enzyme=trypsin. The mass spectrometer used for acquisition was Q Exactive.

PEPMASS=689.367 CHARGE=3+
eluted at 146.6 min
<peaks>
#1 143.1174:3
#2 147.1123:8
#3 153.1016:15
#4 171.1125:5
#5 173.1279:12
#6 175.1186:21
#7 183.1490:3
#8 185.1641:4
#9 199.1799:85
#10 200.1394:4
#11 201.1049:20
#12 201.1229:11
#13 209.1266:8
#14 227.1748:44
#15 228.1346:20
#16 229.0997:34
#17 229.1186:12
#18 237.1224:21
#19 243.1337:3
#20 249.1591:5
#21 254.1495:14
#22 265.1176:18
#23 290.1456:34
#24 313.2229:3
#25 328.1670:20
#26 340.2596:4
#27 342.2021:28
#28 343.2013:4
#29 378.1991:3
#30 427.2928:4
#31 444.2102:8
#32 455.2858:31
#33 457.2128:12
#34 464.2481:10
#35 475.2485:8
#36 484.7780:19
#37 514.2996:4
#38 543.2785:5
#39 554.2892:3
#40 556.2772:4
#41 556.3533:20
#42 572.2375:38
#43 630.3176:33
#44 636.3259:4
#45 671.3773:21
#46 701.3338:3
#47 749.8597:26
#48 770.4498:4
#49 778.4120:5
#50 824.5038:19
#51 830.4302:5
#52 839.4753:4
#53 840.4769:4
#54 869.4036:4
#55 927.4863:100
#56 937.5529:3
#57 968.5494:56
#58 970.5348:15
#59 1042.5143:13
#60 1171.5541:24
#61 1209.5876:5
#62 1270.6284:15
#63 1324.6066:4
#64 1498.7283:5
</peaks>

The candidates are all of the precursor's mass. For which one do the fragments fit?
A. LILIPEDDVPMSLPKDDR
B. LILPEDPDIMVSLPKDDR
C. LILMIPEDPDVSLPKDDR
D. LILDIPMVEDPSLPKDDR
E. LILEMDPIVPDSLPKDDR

D. Number of matched b and y ions: 6 for A, 6 for B, 6 for C, 15 for D and 7 for E.

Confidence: very high, 99%
Matched peaks:
* 175.1186 = y1
* 290.1456 = y2
* 630.3176 = y5
* 830.4302 = y7
* 927.4863 = y8
* 464.2481 = y8^2
* 1042.5143 = y9
* 1171.5541 = y10
* 1270.6284 = y11
* 701.3338 = y12^2
* 1498.7283 = y13
* 749.8597 = y13^2
* 227.1748 = b2
* 340.2596 = b3
* 455.2858 = b4
* 199.1799 = a2
* 427.2928 = a4
* 173.1279 = int SL-CO
* 201.1049 = int PM-CO
* 201.1229 = int SL
* 229.0997 = int PM
* 229.1186 = int LD
* 328.1670 = int PMV
* 342.2021 = int ILD
* 457.2128 = int DIPM
* 572.2375 = int PMVED